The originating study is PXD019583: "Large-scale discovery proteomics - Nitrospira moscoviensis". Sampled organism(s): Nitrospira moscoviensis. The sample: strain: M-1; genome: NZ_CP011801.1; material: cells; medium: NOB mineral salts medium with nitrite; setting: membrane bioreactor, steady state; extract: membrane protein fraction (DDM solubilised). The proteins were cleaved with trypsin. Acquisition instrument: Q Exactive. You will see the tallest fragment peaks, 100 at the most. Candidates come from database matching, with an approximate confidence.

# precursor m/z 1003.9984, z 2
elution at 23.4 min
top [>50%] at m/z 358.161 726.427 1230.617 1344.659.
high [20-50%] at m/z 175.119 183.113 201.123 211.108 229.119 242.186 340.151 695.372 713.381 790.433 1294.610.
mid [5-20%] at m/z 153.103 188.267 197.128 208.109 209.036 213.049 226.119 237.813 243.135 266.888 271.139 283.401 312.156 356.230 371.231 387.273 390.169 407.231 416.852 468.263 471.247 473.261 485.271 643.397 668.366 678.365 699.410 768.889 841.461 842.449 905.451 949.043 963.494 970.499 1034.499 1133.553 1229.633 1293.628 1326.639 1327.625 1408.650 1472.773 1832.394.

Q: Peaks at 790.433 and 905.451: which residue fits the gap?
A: The gap equals 115.018 and corresponds to asparagine (N) with deamidation, which has a residue mass of 115.027.

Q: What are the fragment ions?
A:
ion	m/z
y1	175.119
y3	387.273
y6	643.397
y7	790.433
y8	905.451
y9	1034.499
y11	1294.610
y12	1408.650
y13^2	768.889
b2	229.119
b3	358.161
b4	471.247
b6	713.381
y7-CH4SO	726.427
y8-CH4SO	841.461
y9-CH4SO	970.499
y11-CH4SO	1230.617
y12-CH4SO	1344.659
b2-H2O	211.108
b3-H2O	340.151
b6-H2O	695.372
a2	201.123
int(LK)	242.186
int(EL)	243.135
int(LKN)	356.230
int(ELK)	371.231
int(PYE)	390.169
int(ELKN)	485.271

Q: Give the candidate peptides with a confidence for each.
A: EVELKNPYEN(deam)M(ox)GAQLVR (99%)

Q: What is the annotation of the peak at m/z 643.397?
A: The signal at m/z 643.397 is annotated y6: the last 6 residues (GAQLVR), charge 1+.

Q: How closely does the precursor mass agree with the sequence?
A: Error in ppm: +2.2 (calculated m/z 1003.9962).

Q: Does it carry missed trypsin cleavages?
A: 1, located after K5.

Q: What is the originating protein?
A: Chaperonin GroEL (groEL, A0A0K2G9S5), residues 58 to 74.